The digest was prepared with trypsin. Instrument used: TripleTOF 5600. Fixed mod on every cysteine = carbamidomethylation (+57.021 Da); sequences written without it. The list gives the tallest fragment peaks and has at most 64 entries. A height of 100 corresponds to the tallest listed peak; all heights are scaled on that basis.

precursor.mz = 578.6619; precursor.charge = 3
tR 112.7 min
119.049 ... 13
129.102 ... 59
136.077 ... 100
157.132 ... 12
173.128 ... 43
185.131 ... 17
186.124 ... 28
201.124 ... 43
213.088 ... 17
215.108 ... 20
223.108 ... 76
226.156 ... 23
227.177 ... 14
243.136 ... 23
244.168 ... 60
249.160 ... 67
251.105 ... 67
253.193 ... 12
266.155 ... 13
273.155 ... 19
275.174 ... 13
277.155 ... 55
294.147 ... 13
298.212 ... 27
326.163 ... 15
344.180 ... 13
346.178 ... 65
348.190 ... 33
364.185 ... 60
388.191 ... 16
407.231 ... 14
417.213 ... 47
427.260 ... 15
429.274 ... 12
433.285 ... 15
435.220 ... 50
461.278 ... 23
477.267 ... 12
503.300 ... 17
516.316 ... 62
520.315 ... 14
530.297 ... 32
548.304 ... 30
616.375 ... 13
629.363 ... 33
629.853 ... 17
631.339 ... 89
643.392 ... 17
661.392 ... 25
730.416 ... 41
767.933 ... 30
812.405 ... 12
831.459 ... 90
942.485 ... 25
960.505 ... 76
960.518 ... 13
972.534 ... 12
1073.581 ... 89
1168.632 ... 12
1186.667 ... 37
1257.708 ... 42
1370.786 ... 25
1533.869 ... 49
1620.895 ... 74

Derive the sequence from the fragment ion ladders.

Given a precursor m/z of 578.6619 and a charge of 3+, the neutral mass equals 1732.964 Da.

y ladder from the C-terminus, baseline water + proton = 19.018:
y2 244.168: +225.150 = maybe K + P; order not shown
y4 429.274: +185.106 = maybe G + K; order not shown
y5 516.316: +87.042 = S
y6 631.339: +115.023 = D
y7 730.416: +99.077 = V
y8 831.459: +101.043 = T
y9 960.505: +129.046 = E
y10 1073.581: +113.076 = L/I
y11 1186.667: +113.086 = L/I
y12 1257.708: +71.041 = A
y13 1370.786: +113.078 = L/I
y14 1533.869: +163.083 = Y
y15 1620.895: +87.026 = S
From the last y ion to the intact peptide (MH+): 113.08 = L/I

b ladder, read from the N-terminal end, beginning with a proton (1.007):
b2 201.124: +200.117 = maybe L/I + S, or T + V; order not shown
b3 364.185: +163.061 = Y
b4 477.267: +113.082 = L/I
b5 548.304: +71.037 = A
b6 661.392: +113.088 = L/I

So far the sequence reads LSYLALLETVDS[185.106 Da][225.150 Da], with masses in place of the unread parts. Any L could be I.

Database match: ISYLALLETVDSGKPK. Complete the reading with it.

185.106: GK, 185.116 by calculation
225.150: PK, 225.148 by calculation
The whole peptide comes to 1732.961 Da, against 1732.964 measured.

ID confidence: secure
What each peak is:
y1-18 129.10
imm Y 136.08
a2 173.13
internal GK 186.12
b2 201.12
internal SY-28 223.11
y2-18 226.16
internal LL 227.18
internal LE 243.14
y2 244.17
internal YL-28 249.16
internal SY 251.11
internal SGK 273.16
internal YL 277.16
internal LAL 298.21
internal LET 344.18
b3-18 346.18
internal YLA 348.19
b3 364.19
y8-18^2 407.23
internal ALLE 427.26
y4 429.27
internal YLAL 461.28
b4 477.27
y5 516.32
a5 520.32
b5-18 530.30
b5 548.30
y12^2 629.36
y6 631.34
b6-18 643.39
b6 661.39
y7 730.42
y8 831.46
y9-18 942.49
y9 960.51
y10 1073.58
y11 1186.67
y12 1257.71
y13 1370.79
y14 1533.87
y15 1620.90